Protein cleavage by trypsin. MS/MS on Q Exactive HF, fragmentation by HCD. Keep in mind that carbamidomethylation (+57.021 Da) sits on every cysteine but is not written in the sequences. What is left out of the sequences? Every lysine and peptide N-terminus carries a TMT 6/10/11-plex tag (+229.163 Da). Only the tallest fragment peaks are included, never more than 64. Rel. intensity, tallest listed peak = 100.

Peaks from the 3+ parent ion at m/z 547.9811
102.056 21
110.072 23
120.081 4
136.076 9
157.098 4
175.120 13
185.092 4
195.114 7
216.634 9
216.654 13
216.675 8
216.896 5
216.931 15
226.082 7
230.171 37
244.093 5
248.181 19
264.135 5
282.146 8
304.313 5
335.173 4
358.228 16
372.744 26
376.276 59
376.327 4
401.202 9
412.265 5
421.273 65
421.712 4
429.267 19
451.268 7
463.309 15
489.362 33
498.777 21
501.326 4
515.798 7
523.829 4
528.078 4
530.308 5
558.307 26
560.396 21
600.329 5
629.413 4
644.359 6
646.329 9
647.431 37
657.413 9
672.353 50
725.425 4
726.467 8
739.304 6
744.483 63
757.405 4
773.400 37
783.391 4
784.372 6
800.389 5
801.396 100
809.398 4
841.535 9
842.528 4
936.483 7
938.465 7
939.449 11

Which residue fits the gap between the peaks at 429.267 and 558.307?
The step is 129.040; glutamate (E) has residue mass 129.043 and matches it.

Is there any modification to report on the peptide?
Nope.

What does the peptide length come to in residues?
The peptide is 11 residues long.

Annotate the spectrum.
376.28: y1
489.36: y2
560.40: y3
647.43: y4
744.48: y5
372.74: y5(2+)
841.54: y6
421.27: y6(2+)
358.23: b1
429.27: b2
558.31: b3
672.35: b4
801.40: b5
629.41: y4-H2O
726.47: y5-H2O
412.27: y6-H2O(2+)
783.39: b5-H2O
784.37: b5-NH3
530.31: a3
644.36: a4
773.40: a5
157.10: internal PS-CO
185.09: internal PS
195.11: internal PP
226.08: internal EN-H2O
244.09: internal EN
264.14: internal PPS-H2O
282.15: internal PPS
102.06: immonium E
230.17: intact tag

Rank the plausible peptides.
1. QAENEPPSALK [0.99]

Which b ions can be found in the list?
b1, b2, b3, b4 and b5.

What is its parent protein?
Secretogranin-2 (Scg2, P10362), residues 122 to 132 (shared; other genes: 1).

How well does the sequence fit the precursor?
That is an error of +4.6 ppm, since the calculated m/z is 547.9786.